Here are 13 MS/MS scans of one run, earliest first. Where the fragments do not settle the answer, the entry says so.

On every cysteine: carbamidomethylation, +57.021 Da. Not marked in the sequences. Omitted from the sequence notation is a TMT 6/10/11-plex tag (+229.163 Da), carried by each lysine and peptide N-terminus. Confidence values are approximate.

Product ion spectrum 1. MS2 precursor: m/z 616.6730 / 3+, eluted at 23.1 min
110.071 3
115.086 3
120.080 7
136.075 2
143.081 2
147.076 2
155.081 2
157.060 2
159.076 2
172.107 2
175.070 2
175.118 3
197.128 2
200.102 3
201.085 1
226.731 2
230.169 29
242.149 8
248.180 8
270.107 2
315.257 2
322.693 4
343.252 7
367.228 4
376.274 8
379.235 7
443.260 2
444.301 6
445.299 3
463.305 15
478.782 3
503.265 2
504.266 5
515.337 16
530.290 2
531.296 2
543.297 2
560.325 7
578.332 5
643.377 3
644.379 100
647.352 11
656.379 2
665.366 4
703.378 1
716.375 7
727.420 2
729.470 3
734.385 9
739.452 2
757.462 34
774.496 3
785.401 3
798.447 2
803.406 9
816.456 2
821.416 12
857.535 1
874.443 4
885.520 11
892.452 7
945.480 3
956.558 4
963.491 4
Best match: no peptide assigned

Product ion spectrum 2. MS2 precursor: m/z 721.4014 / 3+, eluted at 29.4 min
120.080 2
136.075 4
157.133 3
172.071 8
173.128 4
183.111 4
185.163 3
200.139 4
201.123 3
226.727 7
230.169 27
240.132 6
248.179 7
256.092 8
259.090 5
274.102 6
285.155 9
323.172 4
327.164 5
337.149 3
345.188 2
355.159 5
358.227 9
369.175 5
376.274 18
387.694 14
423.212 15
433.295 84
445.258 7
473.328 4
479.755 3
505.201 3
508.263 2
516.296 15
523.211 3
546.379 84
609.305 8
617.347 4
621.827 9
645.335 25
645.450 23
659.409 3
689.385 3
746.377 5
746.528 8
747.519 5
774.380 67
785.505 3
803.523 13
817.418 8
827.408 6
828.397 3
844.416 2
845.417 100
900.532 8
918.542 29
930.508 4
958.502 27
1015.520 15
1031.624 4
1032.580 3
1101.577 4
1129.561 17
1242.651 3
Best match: QSAEEAIGNLN[Deamidated]GTVIGK as its M+2 isotope
Certainty: 90%
PTMs: deamidation on N11 | Bonds covered: 15 of 16
Peak identities: 376.274 [y1], 433.295 [y2], 546.379 [y3], 645.450 [y4], 803.523 [y6], 918.542 [y7], 1031.624 [y8], 358.227 [b1], 445.258 [b2], 516.296 [b3], 645.335 [b4], 774.380 [b5], 845.417 [b6], 958.502 [b7], 1015.520 [b8], 1129.561 [b9], 1242.651 [b10], 785.505 [y6-18], 900.532 [y7-18], 827.408 [b6-18], 828.397 [b6-17], 617.347 [a4], 746.377 [a5], 817.418 [a6], 930.508 [a7], 1101.577 [a9], 172.071 [internal GN], 173.128 [internal TV-28], 183.111 [internal TV-18], 201.123 [internal TV], 256.092 [internal N[Deamidated]GT-18], 259.090 [internal EE], 274.102 [internal N[Deamidated]GT], 285.155 [internal IGN], 230.169 [whole tag]

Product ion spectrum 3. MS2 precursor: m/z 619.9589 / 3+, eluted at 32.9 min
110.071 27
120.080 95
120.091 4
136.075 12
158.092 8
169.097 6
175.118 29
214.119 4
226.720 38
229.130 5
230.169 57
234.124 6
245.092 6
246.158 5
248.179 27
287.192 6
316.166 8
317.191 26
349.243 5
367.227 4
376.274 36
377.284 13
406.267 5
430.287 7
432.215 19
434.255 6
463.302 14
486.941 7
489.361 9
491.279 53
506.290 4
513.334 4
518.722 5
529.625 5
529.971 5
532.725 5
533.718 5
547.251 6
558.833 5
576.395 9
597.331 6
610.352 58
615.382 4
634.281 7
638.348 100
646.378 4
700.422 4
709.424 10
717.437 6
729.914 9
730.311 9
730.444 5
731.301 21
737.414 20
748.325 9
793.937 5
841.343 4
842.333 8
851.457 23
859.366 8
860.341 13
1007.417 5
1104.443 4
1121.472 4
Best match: GFGFVNFEN[Ammonia-loss]SDDAAR
Certainty: 35%
Peak identities: 175.118 [y1], 246.158 [y2], 317.191 [y3], 432.215 [y4], 547.251 [y5], 634.281 [y6], 731.301 [y7], 860.341 [y8], 1007.417 [y9], 1121.472 [y10], 287.192 [b1], 434.255 [b2], 491.279 [b3], 638.348 [b4], 737.414 [b5], 851.457 [b6], 158.092 [y1-17], 229.130 [y2-17], 842.333 [y8-18], 1104.443 [y10-17], 406.267 [a2], 463.302 [a3], 610.352 [a4], 709.424 [a5], 214.119 [internal VN], 120.080 [imm. F], 230.169 [whole tag]

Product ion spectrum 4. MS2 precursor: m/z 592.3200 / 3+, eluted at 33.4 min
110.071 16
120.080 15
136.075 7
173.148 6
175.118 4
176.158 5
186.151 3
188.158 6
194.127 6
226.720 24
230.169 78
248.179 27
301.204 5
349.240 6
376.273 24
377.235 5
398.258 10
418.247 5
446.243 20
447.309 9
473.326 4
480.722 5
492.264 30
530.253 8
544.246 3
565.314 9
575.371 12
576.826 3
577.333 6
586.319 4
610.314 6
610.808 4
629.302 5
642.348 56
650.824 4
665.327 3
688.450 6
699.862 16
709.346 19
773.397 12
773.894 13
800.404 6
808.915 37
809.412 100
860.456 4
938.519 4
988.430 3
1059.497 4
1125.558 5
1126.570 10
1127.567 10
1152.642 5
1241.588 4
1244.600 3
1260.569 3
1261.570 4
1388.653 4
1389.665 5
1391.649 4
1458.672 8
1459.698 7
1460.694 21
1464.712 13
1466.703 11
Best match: unknown

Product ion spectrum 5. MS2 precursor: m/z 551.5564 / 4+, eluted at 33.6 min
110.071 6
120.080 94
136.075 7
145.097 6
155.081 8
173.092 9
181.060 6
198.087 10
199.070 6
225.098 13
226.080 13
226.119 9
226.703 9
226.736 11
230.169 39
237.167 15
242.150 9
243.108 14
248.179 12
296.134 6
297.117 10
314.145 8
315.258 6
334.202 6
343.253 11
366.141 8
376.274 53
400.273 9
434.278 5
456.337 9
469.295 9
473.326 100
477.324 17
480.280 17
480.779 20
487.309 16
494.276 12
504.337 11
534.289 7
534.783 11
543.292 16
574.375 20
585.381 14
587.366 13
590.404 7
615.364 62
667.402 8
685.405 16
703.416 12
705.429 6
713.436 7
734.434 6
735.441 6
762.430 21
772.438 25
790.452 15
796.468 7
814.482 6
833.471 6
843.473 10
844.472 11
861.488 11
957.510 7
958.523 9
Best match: LGSQFAT[Dehydrated]AIQNASETPK
Certainty: 60%
Also possible: LGSQFATAIQNAS[Dehydrated]ETPK, probability 15%; LGSQFATAIQNASE[Dehydrated]TPK, probability 10%
The site of the modification is ambiguous.
Peak identities (first sequence): 376.274 [y1], 473.326 [y2], 237.167 [y2(2+)], 574.375 [y3], 703.416 [y4], 790.452 [y5], 861.488 [y6], 343.253 [b1], 400.273 [b2], 487.309 [b3], 615.364 [b4], 762.430 [b5], 833.471 [b6], 685.405 [y4-18], 772.438 [y5-18], 843.473 [y6-18], 957.510 [y7-18], 543.292 [y8-18(2+)], 469.295 [b3-18], 315.258 [a1], 587.366 [a4], 734.434 [a5], 155.081 [internal AT[Dehydrated]], 226.119 [internal AT[Dehydrated]A], 242.150 [internal IQ], 243.108 [internal QN], 314.145 [internal QNA], 120.080 [imm. F], 230.169 [whole tag]

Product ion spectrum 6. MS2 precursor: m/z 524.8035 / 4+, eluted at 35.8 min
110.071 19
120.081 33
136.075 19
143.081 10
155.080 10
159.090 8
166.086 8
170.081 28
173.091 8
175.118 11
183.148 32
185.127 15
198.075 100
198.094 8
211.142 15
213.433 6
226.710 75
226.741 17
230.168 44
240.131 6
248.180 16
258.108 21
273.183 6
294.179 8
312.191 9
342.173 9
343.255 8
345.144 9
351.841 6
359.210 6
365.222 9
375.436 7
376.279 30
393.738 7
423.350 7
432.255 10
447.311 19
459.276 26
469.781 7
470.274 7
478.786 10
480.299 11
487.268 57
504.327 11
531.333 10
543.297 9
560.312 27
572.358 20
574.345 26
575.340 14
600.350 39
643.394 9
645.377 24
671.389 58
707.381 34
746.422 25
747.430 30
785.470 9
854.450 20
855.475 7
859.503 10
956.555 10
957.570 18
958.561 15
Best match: EQLALAADVPLTAES[Dehydrated]K
Certainty: 50%
Also possible: EQLALAADVPLTAE[Dehydrated]SK, probability 40%
The site of the modification is ambiguous.
Protein's organism: Arabidopsis thaliana
Peak identities (first sequence): 376.279 [y1], 574.345 [y3], 645.377 [y4], 746.422 [y5], 859.503 [y6], 956.555 [y7], 478.786 [y7(2+)], 359.210 [b1], 487.268 [b2], 600.350 [b3], 671.389 [b4], 469.781 [y7-18(2+)], 470.274 [y7-17(2+)], 459.276 [a2], 572.358 [a3], 643.394 [a4], 258.108 [internal AAD], 294.179 [internal PLT-18], 312.191 [internal PLT], 230.168 [whole tag], 575.340 [y3 isotope]

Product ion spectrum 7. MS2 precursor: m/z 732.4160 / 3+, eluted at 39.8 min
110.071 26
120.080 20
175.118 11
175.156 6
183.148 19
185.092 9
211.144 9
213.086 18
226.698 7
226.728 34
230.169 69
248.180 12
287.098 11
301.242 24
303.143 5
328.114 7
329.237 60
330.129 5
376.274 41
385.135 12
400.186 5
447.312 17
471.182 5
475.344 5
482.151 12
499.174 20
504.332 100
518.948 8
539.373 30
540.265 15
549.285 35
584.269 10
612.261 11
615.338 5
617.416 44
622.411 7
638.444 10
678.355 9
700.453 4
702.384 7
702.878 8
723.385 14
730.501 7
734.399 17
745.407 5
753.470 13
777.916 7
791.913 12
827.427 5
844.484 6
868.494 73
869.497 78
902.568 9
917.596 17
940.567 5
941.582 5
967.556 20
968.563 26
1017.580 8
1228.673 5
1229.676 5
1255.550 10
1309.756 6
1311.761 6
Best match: VPLVDDVPDN[Deamidated]GNLIGAK
Certainty: 60%
Also possible: VPLVDDVPDNGN[Deamidated]LIGAK, probability 30%; VPLVDDVPDNGNLIGAK as its M+1 isotope, probability 10%
Peak identities (first sequence): 376.274 [y1], 447.312 [y2], 504.332 [y3], 617.416 [y4], 730.501 [y5], 1228.673 [y10], 329.237 [b1], 539.373 [b3], 638.444 [b4], 753.470 [b5], 868.494 [b6], 967.556 [b7], 301.242 [a1], 287.098 [internal N[Deamidated]GN], 328.114 [internal PDN[Deamidated]], 330.129 [internal VDD], 385.135 [internal PDN[Deamidated]G], 400.186 [internal N[Deamidated]GNL], 499.174 [internal PDN[Deamidated]GN], 540.265 [internal PLVDD], 612.261 [internal PDN[Deamidated]GNL], 230.169 [whole tag], 869.497 [b6 isotope], 1229.676 [y10 isotope]

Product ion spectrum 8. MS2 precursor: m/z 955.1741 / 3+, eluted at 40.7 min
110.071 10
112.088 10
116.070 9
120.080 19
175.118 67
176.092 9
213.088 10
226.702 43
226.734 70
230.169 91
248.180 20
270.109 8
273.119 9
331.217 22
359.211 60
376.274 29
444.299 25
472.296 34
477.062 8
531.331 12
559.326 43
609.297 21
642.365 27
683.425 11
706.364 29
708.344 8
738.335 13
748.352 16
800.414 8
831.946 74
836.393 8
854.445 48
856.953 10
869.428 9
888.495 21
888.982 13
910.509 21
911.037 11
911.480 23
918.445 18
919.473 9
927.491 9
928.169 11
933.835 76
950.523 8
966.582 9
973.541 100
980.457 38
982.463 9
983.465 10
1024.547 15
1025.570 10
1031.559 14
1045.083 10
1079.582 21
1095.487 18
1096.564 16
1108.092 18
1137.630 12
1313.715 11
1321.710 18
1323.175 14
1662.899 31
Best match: EISM[Oxidation]PN[Deamidated]GLLPLKDIEEVGYDR
Certainty: 90%
PTMs: oxidation on M4 and deamidation on N6 | Bonds covered: 12 of 20
Peak identities: 175.118 [y1], 609.297 [y5], 738.335 [y6], 980.457 [y8], 1095.487 [y9], 1662.899 [y12], 831.946 [y12(2+)], 888.495 [y13(2+)], 973.541 [y15(2+)], 1079.582 [y17(2+)], 359.211 [b1], 472.296 [b2], 559.326 [b3], 706.364 [b4], 918.445 [b6], 273.119 [y2-17], 642.365 [b4-64], 854.445 [b6-64], 1024.547 [b8-64], 1137.630 [b9-64], 331.217 [a1], 444.299 [a2], 531.331 [a3], 933.835 [p-64(3+)], 213.088 [internal PN[Deamidated]], 270.109 [internal PN[Deamidated]G], 683.425 [internal PLKD], 112.088 [imm. R-17], 230.169 [whole tag], 888.982 [y13(2+) isotope]

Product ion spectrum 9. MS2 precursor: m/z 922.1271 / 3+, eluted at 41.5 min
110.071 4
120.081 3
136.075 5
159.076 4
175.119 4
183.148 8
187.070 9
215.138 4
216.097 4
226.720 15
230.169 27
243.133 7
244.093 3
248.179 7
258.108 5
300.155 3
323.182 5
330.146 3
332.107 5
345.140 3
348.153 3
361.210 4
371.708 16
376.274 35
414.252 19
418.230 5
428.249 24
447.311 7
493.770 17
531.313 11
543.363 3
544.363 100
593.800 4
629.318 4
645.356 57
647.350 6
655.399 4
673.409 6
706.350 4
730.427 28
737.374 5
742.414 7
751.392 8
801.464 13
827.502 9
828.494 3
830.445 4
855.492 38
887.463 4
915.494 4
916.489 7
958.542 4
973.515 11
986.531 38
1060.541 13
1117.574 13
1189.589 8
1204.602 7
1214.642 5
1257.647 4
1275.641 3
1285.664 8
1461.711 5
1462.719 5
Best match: MGINPIMMSAGELESGN[Deamidated]AGEPAK as its M+1 isotope
Certainty: 90%
PTMs: deamidation on N17 | Bonds covered: 21 of 22
Peak identities: 376.274 [y1], 447.311 [y2], 544.363 [y3], 673.409 [y4], 730.427 [y5], 801.464 [y6], 916.489 [y7], 973.515 [y8], 1060.541 [y9], 1189.589 [y10], 361.210 [b1], 418.230 [b2], 531.313 [b3], 645.356 [b4], 742.414 [b5], 855.492 [b6], 986.531 [b7], 1117.574 [b8], 1204.602 [b9], 1275.641 [b10], 1461.711 [b12], 655.399 [y4-18], 827.502 [a6], 958.542 [a7], 159.076 [internal SA], 187.070 [internal GE], 215.138 [internal EL-28], 216.097 [internal SAG], 243.133 [internal EL], 244.093 [internal GN[Deamidated]A], 258.108 [internal AGE], 300.155 [internal GEL], 345.140 [internal SAGE], 230.169 [whole tag], 828.494 [a6 isotope], 1462.719 [b12 isotope]

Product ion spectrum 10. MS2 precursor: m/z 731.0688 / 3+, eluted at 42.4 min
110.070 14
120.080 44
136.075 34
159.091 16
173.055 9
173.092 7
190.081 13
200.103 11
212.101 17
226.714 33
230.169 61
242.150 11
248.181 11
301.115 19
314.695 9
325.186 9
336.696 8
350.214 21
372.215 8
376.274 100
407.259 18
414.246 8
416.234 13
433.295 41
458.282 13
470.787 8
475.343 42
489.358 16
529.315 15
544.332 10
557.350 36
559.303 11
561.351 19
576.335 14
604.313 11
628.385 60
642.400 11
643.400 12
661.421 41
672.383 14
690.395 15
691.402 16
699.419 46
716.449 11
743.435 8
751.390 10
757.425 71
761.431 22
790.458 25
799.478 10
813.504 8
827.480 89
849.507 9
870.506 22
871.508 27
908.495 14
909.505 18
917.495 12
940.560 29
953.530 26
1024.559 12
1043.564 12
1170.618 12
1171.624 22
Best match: ADLLDIN[Deamidated]GQIFAEQGK
Certainty: 90%
Also possible: ADLLDINGQ[Deamidated]IFAEQGK, probability 5%
The site of the modification is ambiguous.
PTMs: deamidation on N7 | Bonds covered: 12 of 15 | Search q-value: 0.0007
Peak identities (first sequence): 376.274 [y1], 433.295 [y2], 561.351 [y3], 690.395 [y4], 761.431 [y5], 908.495 [y6], 416.234 [b2], 529.315 [b3], 642.400 [b4], 757.425 [b5], 870.506 [b6], 1170.618 [b9], 544.332 [y3-17], 672.383 [y4-18], 336.696 [y4-18(2+)], 372.215 [y5-18(2+)], 301.115 [internal N[Deamidated]GQ], 120.080 [imm. F], 230.169 [whole tag]

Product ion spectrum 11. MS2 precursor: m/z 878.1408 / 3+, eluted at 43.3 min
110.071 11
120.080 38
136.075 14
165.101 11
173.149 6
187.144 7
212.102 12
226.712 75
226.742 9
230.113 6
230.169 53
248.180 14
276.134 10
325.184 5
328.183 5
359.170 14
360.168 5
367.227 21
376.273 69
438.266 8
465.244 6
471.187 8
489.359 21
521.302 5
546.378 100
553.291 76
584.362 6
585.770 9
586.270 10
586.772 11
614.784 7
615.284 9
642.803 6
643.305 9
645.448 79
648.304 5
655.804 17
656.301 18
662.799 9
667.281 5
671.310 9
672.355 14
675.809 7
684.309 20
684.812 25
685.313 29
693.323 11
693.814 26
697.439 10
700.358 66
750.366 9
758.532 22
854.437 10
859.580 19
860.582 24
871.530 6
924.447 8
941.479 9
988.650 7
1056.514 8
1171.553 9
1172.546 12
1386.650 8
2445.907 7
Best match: HADFPGSNN[Deamidated]GTGLFQTIVGLK
Certainty: 70%
Also possible: HADFPGSN[Deamidated]NGTGLFQTIVGLK, probability 30%
The site of the modification is ambiguous.
Protein's organism: Arabidopsis thaliana
Peak identities (first sequence): 376.273 [y1], 489.359 [y2], 546.378 [y3], 645.448 [y4], 758.532 [y5], 859.580 [y6], 367.227 [b1], 438.266 [b2], 553.291 [b3], 700.358 [b4], 854.437 [b6], 585.770 [b9(2+)], 693.323 [b12(2+)], 655.804 [b11-18(2+)], 656.301 [b11-17(2+)], 684.309 [b12-18(2+)], 684.812 [b12-17(2+)], 672.355 [a4], 212.102 [internal QT-18], 230.113 [internal QT], 276.134 [internal FQ], 471.187 [internal PGSNN[Deamidated]], 110.071 [imm. H], 120.080 [imm. F], 230.169 [whole tag], 586.270 [b9(2+) isotope], 586.772 [b9(2+) 2nd isotope], 685.313 [b12-17(2+) isotope]

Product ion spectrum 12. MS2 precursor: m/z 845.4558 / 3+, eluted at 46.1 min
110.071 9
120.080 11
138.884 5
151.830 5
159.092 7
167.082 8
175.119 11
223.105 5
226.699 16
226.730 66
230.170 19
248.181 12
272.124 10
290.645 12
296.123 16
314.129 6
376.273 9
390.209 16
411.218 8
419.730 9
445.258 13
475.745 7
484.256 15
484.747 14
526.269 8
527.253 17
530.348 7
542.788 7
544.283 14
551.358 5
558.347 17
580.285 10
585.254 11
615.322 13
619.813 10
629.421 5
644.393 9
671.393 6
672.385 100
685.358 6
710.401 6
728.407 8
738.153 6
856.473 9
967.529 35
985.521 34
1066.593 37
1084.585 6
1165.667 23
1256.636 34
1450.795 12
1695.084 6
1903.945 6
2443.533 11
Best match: TNLNPSEVGDIVVGT[Dehydrated]VLAPGSQR
Certainty: 85%
PTMs: dehydration on T15 | Bonds covered: 15 of 22 | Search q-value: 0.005 | Protein's organism: Arabidopsis thaliana
Peak identities: 175.119 [y1], 390.209 [y3], 544.283 [y5], 615.322 [y6], 728.407 [y7], 967.529 [y10], 1066.593 [y11], 1165.667 [y12], 1450.795 [y15], 445.258 [b2], 558.347 [b3], 672.385 [b4], 856.473 [b6], 985.521 [b7], 1084.585 [b8], 1256.636 [b10], 526.269 [y5-18], 527.253 [y5-17], 710.401 [y7-18], 530.348 [a3], 644.393 [a4], 272.124 [internal VGD], 296.123 [internal PSE-18], 314.129 [internal PSE], 585.254 [internal PSEVGD], 230.170 [whole tag]

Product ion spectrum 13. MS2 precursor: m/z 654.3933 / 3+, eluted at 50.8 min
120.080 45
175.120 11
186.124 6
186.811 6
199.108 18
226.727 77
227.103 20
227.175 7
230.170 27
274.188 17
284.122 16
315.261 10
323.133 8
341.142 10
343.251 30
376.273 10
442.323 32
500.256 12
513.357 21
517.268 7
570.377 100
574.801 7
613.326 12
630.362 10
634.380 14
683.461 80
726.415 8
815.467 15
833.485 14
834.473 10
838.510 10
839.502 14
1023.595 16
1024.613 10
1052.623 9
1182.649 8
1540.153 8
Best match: not identified

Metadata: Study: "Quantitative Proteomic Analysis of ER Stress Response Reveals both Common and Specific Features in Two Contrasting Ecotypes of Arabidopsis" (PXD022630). The analysed material came from Arabidopsis thaliana. Sample conditions: material: whole seedlings. The digestion used trypsin. Spectra were recorded on Q Exactive using HCD fragmentation.